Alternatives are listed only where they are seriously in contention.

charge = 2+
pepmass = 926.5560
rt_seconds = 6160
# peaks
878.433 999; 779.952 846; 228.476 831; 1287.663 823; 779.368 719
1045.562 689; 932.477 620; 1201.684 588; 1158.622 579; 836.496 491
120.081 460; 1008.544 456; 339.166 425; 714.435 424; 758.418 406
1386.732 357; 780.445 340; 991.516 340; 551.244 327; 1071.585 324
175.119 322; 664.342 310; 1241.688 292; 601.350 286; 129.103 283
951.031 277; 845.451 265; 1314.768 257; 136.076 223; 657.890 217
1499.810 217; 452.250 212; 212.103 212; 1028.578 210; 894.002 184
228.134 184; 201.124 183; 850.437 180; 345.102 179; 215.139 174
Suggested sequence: SLLALINVLNALADAKGR - 60%
Measured neutral mass: 1851.097 Da
Peak identities:
y(1): 175.119
y(10): 1028.578
y(12): 1241.688
b(2): 201.124

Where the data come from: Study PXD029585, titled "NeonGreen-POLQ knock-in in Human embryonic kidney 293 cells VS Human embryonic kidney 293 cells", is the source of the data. The biological material was derived from Homo sapiens. For digestion, trypsin was used. The fragmentation method was HCD, and the measurements were made on Orbitrap Exploris 480.